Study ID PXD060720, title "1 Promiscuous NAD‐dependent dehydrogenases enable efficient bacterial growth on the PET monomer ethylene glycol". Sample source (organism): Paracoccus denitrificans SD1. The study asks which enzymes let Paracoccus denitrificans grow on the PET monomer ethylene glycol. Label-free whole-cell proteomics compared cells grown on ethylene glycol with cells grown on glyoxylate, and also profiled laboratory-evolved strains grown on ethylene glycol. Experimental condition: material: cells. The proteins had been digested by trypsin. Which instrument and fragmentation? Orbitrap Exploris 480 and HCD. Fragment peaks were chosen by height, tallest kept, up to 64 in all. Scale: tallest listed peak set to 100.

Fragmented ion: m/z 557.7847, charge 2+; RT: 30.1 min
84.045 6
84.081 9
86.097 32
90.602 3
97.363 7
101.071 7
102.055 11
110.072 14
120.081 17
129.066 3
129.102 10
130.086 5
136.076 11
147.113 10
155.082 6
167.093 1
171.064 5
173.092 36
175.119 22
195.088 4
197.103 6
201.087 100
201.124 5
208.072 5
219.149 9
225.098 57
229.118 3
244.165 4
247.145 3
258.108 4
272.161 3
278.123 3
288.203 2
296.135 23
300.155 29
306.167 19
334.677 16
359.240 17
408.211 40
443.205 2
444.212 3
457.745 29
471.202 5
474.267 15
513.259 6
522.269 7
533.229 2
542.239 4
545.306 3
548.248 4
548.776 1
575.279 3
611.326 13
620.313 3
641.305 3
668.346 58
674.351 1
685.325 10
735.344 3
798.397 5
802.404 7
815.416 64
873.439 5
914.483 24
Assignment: AEVFGHDALR
Match confidence: 0.99
Mods: none
Calculated monoisotopic mass: 1113.5567 Da
Error: -1.7 ppm
Cleavages seen: 9 of 9
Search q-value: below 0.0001
Organism: Paracoccus denitrificans
Neutral mass: 1113.555 Da
Residues whose order the peaks leave open: none
Explained peaks: 201.087 b2; 815.416 y7; 668.346 y6; 408.211 y7^2; 173.092 a2; 86.097 imm(L/I); 457.745 y8^2; 300.155 b3; 914.483 y8; 175.119 y1; 306.167 y5^2; 120.081 imm(F); 359.240 y3; 334.677 y6^2; 474.267 y4; 110.072 imm(H); 611.326 y5; 102.055 imm(E); 219.149 internal VF-CO; 522.269 y9^2; 513.259 y9-H2O^2; 84.045 imm(E-H2O); 201.124 internal EV-CO; 798.397 y7-NH3; 195.088 internal GH; 641.305 b6; 272.161 a3; 229.118 internal EV; 247.145 internal VF; 288.203 y2; 167.093 internal GH-CO; 548.776 p-H2O^2